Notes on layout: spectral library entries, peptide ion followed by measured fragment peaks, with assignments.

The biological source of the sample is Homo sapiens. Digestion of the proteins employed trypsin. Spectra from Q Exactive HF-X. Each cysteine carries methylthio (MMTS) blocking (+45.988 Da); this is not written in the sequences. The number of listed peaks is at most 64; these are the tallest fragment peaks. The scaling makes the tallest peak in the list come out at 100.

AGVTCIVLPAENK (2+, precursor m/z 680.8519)
228.13 17 b3
261.15 17 y2
269.63 17
329.18 31 b4
432.23 18
519.76 16
558.29 100 y5
591.26 23 b6
671.36 56 y6
770.44 98 y7
883.52 39 y8
1032.51 58 y9
1033.54 26
1133.56 40 y10
Estimated confidence: 0.99

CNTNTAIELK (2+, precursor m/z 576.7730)
110.07 8
122.01 33 a1
127.24 5
129.10 33 y1-H2O
130.09 16 y1-NH3
136.08 5
147.11 41 y1
167.04 7
168.05 6
169.06 22
171.15 14
183.11 5
198.09 8 int(NT-H2O)
199.02 6
204.13 8
211.14 7
216.04 10
216.10 15 int(NT)
219.02 25
223.15 8
226.83 37
226.86 21
236.05 6 a2
243.13 6 int(IE)
247.02 29 b2-NH3
251.15 11
260.20 50 y2
264.05 42 b2
302.80 8
314.17 9
347.09 5 b3-H2O
355.07 6
362.20 11
371.23 23 y3-H2O
389.24 30 y3
431.19 7 int(NTNT)
436.25 13 y8-H2O++
449.24 9
485.25 7
493.76 8 y9-NH3++
502.32 25 y4
510.04 6
542.26 10
550.75 7
559.28 44
560.27 100
573.36 34 y5
595.27 6
674.41 44 y6
725.39 6
771.42 9 y7-NH3
788.45 34 y7
871.49 7 y8-H2O
872.47 10 y8-NH3
886.01 6
889.50 50 y8
936.39 6
953.40 8
1014.49 7
Estimated confidence: 0.99

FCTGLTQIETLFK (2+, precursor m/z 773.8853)
114.21 3
120.08 16 imm. F
122.58 3
130.09 5 y1-NH3
147.11 14 y1
189.10 4
221.07 4
269.08 34 a2
272.16 4 int(TGL)
294.18 21 y2
297.07 26 b2
302.78 5
302.82 5
318.14 12
372.99 3
393.16 3
398.12 11 b3
407.26 9 y3
421.15 7 int(CTGL)
437.13 5 b4-H2O
455.14 8 b4
457.27 3
470.24 5
488.25 3
508.31 21 y4
523.20 3
540.23 20 a5
550.21 6 b5-H2O
568.23 22 b5
569.35 5
608.33 4
616.85 28 y11-H2O++
625.85 38 y11++
637.36 22 y5
651.26 6 b6-H2O
669.27 6 b6
691.35 3 y12-H2O++
691.84 4 y12-NH3++
700.34 7 y12++
724.88 9
743.36 3
745.35 3
750.44 29 y6
751.43 9
755.86 7
756.37 6
764.73 3
764.88 63 parent-H2O++
779.33 3 b7-H2O
780.31 3 b7-NH3
797.32 5 b7
861.46 5 y7-NH3
878.50 29 y7
892.39 3 b8-H2O
910.41 5 b8
979.54 100 y8
980.34 4
1039.44 5 b9
1092.63 16 y9
1093.60 7
1149.65 33 y10
1250.69 33 y11
1399.69 5 y12
1400.65 5 b12
Estimated confidence: 0.99

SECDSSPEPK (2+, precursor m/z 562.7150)
112.05 26
121.37 7
126.06 25
129.10 17 y1-H2O
130.09 8 y1-NH3
136.06 23
144.07 7
147.11 14 y1
152.06 46
154.05 22
156.05 12
171.08 29
173.06 7
173.09 15
175.12 13
179.67 7
189.09 100 a2
201.09 16
217.08 90 b2
223.11 15
226.15 10 y2-H2O
226.31 21
226.33 63
227.10 8 int(PE)
244.16 68 y2
400.51 6
446.20 9
470.26 26 y4
486.18 8
557.29 20 y5
577.26 9
595.84 8
644.33 27 y6
759.34 32 y7
781.35 11
794.37 17
873.39 11
908.35 94 y8
Estimated confidence: 0.99